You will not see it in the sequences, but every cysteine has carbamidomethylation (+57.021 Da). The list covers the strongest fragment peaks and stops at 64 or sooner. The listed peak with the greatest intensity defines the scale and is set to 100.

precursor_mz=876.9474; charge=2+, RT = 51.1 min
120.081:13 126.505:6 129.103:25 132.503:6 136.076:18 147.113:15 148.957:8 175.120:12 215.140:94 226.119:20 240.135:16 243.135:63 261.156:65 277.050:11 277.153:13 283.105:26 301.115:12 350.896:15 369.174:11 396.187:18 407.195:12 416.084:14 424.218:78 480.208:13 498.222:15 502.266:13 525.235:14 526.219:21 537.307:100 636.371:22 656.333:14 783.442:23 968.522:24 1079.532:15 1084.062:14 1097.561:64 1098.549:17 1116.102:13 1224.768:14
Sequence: LEEGNLENAFVLYNK - 99%
PTMs: none | Theoretical neutral mass: 1751.8730 Da | Bond coverage: 9 of 14 | Taxon: Homo sapiens
Ions assigned:
| m/z | ion |
|---|---|
| 147.113 | y1 +K |
| 261.156 | y2 +N |
| 424.218 | y3 +Y |
| 537.307 | y4 +L |
| 636.371 | y5 +V |
| 783.442 | y6 +F |
| 968.522 | y8 +NA |
| 1097.561 | y9 +E |
| 243.135 | b2 +LE |
| 656.333 | b6 |
| 129.103 | y1-H2O |
| 407.195 | y3-NH3 |
| 525.235 | b5-H2O |
| 526.219 | b5-NH3 |
| 215.140 | a2 |
| 277.153 | int LY |
| 283.105 | int EGN-H2O |
| 301.115 | int EGN |
| 120.081 | immonium F |
| 136.076 | immonium Y |

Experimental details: Species of origin: Homo sapiens. MS/MS fragmentation: HCD.